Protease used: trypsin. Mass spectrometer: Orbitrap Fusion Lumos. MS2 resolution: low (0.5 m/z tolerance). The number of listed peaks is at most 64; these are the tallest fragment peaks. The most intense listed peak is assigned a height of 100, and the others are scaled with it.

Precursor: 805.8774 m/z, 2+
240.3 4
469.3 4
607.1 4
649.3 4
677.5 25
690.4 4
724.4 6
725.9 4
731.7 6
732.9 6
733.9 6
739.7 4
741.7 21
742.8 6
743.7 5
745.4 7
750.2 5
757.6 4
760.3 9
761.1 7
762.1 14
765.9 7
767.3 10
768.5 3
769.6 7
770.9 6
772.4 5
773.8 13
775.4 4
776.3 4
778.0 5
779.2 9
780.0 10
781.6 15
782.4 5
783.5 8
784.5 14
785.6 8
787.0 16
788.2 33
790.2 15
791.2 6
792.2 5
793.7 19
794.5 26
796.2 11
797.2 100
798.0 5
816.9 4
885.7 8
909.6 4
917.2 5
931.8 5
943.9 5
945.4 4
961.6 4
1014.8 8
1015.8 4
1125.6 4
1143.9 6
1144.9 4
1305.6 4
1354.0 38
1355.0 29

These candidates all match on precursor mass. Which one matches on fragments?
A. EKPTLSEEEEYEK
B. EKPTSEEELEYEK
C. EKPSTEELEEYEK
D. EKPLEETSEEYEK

D fits best. Matched b and y ions stand at 5 for A, 4 for B, 4 for C and 9 for D.

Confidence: 98%
Peak annotations:
mz,ion
784.5,y6
885.7,y7 +T
1014.8,y8 +E
1143.9,y9 +E
1354.0,y11 +PL
677.5,y11++
741.7,y12++ +K
1125.6,y9-H2O
240.3,b2-H2O
797.2,p-H2O++
785.6,y6 iso1
1355.0,y11 iso1